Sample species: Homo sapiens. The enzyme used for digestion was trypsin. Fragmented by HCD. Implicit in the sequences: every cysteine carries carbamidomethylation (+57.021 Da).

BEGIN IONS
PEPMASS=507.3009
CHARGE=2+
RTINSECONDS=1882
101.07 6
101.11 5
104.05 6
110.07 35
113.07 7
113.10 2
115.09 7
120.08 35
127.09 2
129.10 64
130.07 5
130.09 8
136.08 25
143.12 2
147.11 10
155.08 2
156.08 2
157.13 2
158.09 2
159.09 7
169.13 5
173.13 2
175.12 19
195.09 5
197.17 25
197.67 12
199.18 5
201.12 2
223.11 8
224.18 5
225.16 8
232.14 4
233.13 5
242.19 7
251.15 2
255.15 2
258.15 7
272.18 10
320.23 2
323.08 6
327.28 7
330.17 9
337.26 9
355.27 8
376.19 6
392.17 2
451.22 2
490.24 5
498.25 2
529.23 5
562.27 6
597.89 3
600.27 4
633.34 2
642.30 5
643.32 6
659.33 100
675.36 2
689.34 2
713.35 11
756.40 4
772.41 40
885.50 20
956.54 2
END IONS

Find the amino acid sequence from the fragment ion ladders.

Converting the precursor at m/z 507.3009 (2+) to neutral mass gives 1012.587 Da.

y ladder (C-terminus first), start = water + proton (19.018):
y1 175.12: +156.10 = R
y3 376.19: +201.07 = maybe N + S; order not shown
y4 562.27: +186.08 = W
y5 659.33: +97.06 = P
y6 772.41: +113.08 = L/I
y7 885.50: +113.09 = L/I
Intact peptide (MH+) less the final y ion: 128.09 = K

Start at 1.007 (a proton) and follow the b series from the N-terminus:
b2 242.19: +241.18 = maybe K + L/I; order not shown
b3 355.27: +113.08 = L/I

The steps fix KLLPW<gap 201.07>R, where a mass stands for residues that they leave open. L = Leu or Ile.

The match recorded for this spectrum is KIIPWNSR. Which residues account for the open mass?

NS accounts for the 201.07 gap (calc. 201.075).
Total: 1012.582 Da calculated, 1012.587 Da from the precursor.

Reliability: 0.99
Peaks accounted for:
  101.11 a1
  158.09 y1-NH3
  159.09 immonium W
  175.12 y1
  224.18 b2-H2O
  225.16 b2-NH3
  242.19 b2
  327.28 a3
  330.17 y5++
  337.26 b3-H2O
  355.27 b3
  376.19 y3
  562.27 y4
  642.30 y5-NH3
  659.33 y5
  772.41 y6
  885.50 y7